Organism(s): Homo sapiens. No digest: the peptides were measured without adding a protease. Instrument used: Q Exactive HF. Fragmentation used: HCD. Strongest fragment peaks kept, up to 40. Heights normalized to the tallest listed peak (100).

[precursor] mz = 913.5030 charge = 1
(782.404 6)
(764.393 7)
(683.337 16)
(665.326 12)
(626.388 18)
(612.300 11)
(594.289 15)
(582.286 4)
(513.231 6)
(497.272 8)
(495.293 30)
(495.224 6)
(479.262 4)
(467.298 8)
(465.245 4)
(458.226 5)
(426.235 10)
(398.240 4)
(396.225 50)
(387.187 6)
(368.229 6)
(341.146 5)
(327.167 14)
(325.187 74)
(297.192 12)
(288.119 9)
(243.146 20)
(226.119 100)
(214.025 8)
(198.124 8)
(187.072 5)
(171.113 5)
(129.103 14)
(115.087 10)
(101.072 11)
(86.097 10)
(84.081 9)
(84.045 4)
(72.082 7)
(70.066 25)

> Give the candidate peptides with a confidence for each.
GETPQVAVI [99%]

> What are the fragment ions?
m/z 626.388: y6
m/z 187.072: b2
m/z 288.119: b3
m/z 513.231: b5
m/z 612.300: b6
m/z 683.337: b7
m/z 782.404: b8
m/z 495.224: b5-H2O
m/z 594.289: b6-H2O
m/z 665.326: b7-H2O
m/z 764.393: b8-H2O
m/z 325.187: internal PQV
m/z 327.167: internal TPQ
m/z 396.225: internal PQVA
m/z 398.240: internal QVAV
m/z 426.235: internal TPQV
m/z 495.293: internal PQVAV
m/z 70.066: imm(P)
m/z 72.082: imm(V)
m/z 84.045: imm(E-H2O)
m/z 86.097: imm(L/I)
m/z 101.072: imm(Q)